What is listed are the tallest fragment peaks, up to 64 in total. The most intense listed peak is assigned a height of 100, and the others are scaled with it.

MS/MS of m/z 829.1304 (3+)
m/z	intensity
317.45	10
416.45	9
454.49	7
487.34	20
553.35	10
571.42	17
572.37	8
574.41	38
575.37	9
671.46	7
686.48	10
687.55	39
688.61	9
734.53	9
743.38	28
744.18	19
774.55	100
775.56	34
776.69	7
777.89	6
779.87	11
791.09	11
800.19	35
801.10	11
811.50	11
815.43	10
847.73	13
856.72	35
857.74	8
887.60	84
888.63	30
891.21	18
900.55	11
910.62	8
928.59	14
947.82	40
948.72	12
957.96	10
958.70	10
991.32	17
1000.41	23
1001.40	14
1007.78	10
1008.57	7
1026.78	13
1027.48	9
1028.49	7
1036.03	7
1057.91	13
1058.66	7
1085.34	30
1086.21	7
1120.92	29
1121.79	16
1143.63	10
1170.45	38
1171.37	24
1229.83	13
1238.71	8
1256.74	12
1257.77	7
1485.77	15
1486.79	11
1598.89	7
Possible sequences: {"VSALTVDELNTLGDGLISISAVAVK": "99%"}
Elemental formula: C109H189N27O38
Explained intensity: 81%
Bond coverage: 17 of 24
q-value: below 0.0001
Order not shown by the fragments: V1-T5, N10-T11, G13-G15
Peak labels: y4 416.45, y5 487.34, b6-H2O 553.35, b6 571.42, b6 isotope 572.37, y6 574.41, y6 isotope 575.37, b7 686.48, y7 687.55, y7 isotope 688.61, b15-H2O++ 734.53, b15++ 743.38, y8 774.55, y8 isotope 775.56, y16++ 779.87, b16-H2O++ 791.09, b16++ 800.19, b8 815.43, b17-H2O++ 847.73, b17++ 856.72, y9 887.60, y9 isotope 888.63, b18-H2O++ 891.21, b9-H2O 910.62, b9 928.59, b19-H2O++ 947.82, y19++ 957.96, b20-H2O++ 991.32, b20++ 1000.41, y20++ 1007.78, b21-H2O++ 1026.78, b21++ 1036.03, y11 or y21++ 1057.91, b22++ 1085.34, b23++ 1120.92, b11 1143.63, b24++ 1170.45, y13 1229.83, b12-H2O 1238.71, b12 1256.74, b12 isotope 1257.77, b15 1485.77, b15 isotope 1486.79, b16 1598.89

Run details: The study's record names Bathymodiolus thermophilus and Bathymodiolus azoricus. Enzyme used for proteolysis: trypsin. The fragment scans are low resolution (about ±0.5 m/z).